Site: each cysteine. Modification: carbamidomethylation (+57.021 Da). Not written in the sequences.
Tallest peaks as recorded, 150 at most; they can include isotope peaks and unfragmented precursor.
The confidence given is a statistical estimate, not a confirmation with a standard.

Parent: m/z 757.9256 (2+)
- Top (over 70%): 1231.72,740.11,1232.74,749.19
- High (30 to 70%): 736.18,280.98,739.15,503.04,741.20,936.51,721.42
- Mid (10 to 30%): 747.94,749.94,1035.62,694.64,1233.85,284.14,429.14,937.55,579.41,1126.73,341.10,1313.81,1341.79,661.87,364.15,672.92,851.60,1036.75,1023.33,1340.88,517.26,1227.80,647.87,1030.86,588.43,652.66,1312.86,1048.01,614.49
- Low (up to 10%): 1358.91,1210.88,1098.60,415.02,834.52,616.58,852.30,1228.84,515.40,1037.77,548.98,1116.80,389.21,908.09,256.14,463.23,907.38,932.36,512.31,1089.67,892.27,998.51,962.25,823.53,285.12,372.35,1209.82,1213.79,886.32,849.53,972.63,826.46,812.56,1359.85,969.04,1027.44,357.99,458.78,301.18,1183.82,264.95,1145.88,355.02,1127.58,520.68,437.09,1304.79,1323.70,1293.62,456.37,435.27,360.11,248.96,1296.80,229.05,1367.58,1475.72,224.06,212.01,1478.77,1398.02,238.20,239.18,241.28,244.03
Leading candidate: (fo)-VRPVVSQGFGATIR
Match confidence: leaning, 70%
Alternatives: something else - doubtful, 30%
Assignments: 256.14 a2; 284.14 b2; 364.15 b3-NH3; 372.35 y3-NH3; 389.21 y3; 463.23 b4-NH3; 517.26 y5; 579.41 b5; 614.49 b12++; 616.58 y12++; 694.64 y13++; 721.42 y7; 749.19 p-H2O++; 823.53 a8; 834.52 b8-NH3; 849.53 y8; 851.60 b8; 936.51 y9; 937.55 y9 isotope; 998.51 b9; 1035.62 y10; 1036.75 y10 isotope; 1098.60 a11; 1126.73 b11; 1127.58 b11 isotope; 1213.79 y12-H2O; 1227.80 b12; 1228.84 b12 isotope; 1231.72 y12; 1232.74 y12 isotope; 1323.70 b13-NH3; 1340.88 b13

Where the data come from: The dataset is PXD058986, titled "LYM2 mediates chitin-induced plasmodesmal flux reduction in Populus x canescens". Organism: Populus tremula x Populus alba. Recorded for this sample: strain: INRA 717-1B4; material: leaf; extract: chitin bead affinity pull-down, SDS-PAGE gel slice in-gel tryptic digest. Digestion of the proteins employed trypsin. Measurements were performed with LTQ Orbitrap Velos as the instrument. Fragment tolerance: 0.5 m/z.